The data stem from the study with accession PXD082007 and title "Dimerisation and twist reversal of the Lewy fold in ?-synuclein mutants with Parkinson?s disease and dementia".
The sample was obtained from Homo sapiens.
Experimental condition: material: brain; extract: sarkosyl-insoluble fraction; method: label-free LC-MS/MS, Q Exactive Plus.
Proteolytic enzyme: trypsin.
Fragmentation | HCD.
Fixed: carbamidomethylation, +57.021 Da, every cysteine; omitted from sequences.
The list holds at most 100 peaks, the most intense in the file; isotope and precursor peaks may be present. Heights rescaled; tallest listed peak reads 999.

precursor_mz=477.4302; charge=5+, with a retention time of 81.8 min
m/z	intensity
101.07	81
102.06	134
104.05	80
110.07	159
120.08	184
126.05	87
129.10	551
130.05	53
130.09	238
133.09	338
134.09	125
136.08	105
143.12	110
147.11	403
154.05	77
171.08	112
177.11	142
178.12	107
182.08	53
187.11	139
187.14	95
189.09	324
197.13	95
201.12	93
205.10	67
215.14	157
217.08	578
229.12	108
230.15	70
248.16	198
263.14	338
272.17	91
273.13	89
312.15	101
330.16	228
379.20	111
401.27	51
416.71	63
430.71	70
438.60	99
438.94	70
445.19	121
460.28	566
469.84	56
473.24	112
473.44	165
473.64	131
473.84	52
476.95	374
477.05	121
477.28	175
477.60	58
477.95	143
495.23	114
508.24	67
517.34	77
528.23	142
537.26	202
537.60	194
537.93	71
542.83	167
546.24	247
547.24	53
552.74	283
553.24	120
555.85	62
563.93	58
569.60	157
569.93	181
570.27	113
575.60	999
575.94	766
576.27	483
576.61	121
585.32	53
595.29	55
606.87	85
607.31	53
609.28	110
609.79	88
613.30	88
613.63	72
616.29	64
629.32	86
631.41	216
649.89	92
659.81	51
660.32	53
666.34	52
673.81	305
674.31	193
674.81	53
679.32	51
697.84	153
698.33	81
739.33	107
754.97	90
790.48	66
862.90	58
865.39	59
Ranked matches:
* SELDTIDSQHRVHEDIEMTK - 0.99
Modifications: none | Chemical formula: C98H159N29O38S | Matched intensity: 47% | Cleavages seen: 13 of 19 | Taxon: Homo sapiens
Labelled peaks:
  147.11 y(1)
  248.16 y(2)
  379.20 y(3)
  508.24 y(4)
  865.39 y(7)
  629.32 y(10)²⁺
  697.84 y(11)²⁺
  537.26 y(13)³⁺
  862.90 y(14)²⁺
  575.60 y(14)³⁺
  613.30 y(15)³⁺
  217.08 b(2)
  330.16 b(3)
  445.19 b(4)
  546.24 b(5)
  129.10 y(1)-H2O
  130.09 y(1)-NH3
  230.15 y(2)-H2O
  312.15 b(3)-H2O
  528.23 b(5)-H2O
  189.09 a(2)
  101.07 imm(Q)
  102.06 imm(E)
  104.05 imm(M)
  110.07 imm(H)
  537.60 y(13)³⁺+i
  537.93 y(13)³⁺+2i
  547.24 b(5)+i
  575.94 y(14)³⁺+i
  576.27 y(14)³⁺+2i
  576.61 y(14)³⁺+3i
  613.63 y(15)³⁺+i